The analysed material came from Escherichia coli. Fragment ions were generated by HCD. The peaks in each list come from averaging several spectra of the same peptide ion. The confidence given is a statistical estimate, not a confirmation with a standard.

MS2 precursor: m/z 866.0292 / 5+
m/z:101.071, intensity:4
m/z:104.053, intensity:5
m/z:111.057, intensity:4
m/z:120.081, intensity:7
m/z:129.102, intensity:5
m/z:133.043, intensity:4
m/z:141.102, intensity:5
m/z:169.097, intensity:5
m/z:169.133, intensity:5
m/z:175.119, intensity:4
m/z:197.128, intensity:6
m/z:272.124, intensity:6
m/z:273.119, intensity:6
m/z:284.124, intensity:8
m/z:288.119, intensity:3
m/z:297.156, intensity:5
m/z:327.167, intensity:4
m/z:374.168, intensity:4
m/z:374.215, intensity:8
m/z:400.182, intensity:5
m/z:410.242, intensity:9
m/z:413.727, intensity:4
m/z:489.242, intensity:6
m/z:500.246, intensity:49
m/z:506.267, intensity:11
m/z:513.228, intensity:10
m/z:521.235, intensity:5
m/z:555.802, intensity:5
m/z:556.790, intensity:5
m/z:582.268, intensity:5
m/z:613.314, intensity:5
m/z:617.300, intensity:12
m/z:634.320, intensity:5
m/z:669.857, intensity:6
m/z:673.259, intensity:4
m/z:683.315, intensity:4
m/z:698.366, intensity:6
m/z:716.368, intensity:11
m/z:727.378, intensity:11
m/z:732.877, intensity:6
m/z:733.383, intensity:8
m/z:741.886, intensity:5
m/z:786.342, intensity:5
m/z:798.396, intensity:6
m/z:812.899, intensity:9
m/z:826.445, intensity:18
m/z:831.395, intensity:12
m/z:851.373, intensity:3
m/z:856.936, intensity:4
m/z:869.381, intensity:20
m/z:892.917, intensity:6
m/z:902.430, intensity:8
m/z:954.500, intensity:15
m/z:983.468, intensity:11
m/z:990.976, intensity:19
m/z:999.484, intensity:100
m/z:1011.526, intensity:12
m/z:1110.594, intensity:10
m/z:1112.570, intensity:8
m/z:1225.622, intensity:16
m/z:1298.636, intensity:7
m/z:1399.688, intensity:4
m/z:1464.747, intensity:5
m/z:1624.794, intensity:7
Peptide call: APGAIGPYVQGVDLGSMVFTSGQIPVC[+57.0215]PQTGEIPADVQDQAR
Certainty: 98%
Modifications: carbamidomethylation on C27
Chemical formula: C188H297N51O62S2
Calculated mass: 4325.1097 Da
Matched intensity: 79%
Protein: Putative reactive intermediate deaminase TdcF (tdcF, P0AGL2)
Location: 10-51
Fragment ions:
101.071: imm. Q
104.053: imm. M
120.081: imm. F
133.043: imm. C(cam)
141.102: a2
169.097: b2
169.133: PV-CO internal
175.119: y1
197.128: PV internal
272.124: GVD internal
273.119: SGQ internal
284.124: PAD internal
288.119: TGE internal
297.156: b4
327.167: PQT internal
374.168: TSGQ internal
374.215: y3
400.182: QGVD internal
410.242: b5
489.242: y4
500.246: y9++
513.228: PQTGE internal
556.790: y10++
582.268: PVC[+57.0215]PQ internal
617.300: y5
683.315: PVC[+57.0215]PQT internal
716.368: y6
727.378: b8
812.899: y15++
826.445: b9
831.395: y7
892.917: y16++
902.430: y8
954.500: b10
990.976: y18++
999.484: y9
1011.526: b11
1110.594: b12
1112.570: y10
1225.622: b13
1298.636: y12
1399.688: y13
1464.747: b16-H2O
1624.794: y15